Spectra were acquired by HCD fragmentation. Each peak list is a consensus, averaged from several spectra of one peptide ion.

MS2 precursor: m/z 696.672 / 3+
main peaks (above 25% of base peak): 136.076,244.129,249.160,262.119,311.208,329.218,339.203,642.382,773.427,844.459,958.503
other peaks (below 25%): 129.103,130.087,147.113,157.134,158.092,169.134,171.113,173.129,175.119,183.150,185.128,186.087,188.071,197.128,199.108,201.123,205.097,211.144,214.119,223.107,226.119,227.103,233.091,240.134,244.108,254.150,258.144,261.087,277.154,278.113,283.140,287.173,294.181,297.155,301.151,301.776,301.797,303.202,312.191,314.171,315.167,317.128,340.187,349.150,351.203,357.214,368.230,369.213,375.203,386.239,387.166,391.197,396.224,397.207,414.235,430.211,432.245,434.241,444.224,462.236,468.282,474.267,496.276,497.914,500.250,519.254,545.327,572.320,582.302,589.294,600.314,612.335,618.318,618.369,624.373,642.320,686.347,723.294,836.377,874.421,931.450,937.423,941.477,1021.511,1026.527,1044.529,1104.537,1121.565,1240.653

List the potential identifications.
VVGGM(ox)RAS(ph)IYNAMPLEGVK
Chance of being right: 98%

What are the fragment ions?
- y1-H2O+, 129.103
- y1-NH3+, 130.087
- immonium Y, 136.076
- y1+, 147.113
- int VGG, 214.119
- y3+, 303.202
- int NAM, 317.128
- int PLE, 340.187
- int YNA, 349.150
- int IYN, 391.197
- b5-CH4SO+, 396.224
- int PLEG, 397.207
- y4-H2O+, 414.235
- y4+, 432.245
- int IYNA, 462.236
- int PLEGV, 496.276
- y5+, 545.327
- y6-H2O+, 624.373
- y6+, 642.382
- y7+, 773.427
- y8+, 844.459
- y9-NH3+, 941.477
- y9+, 958.503
- y10-NH3+, 1104.537
- y10+, 1121.565

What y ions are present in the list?
y1, y3, y4, y5, y6, y7, y8, y9 and y10.

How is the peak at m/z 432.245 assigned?
m/z 432.245 is assigned as y4+, that is, the last 4 residues (EGVK), charge 1+.

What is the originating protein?
Phosphoserine aminotransferase (serC, P23721), residues 330 to 348.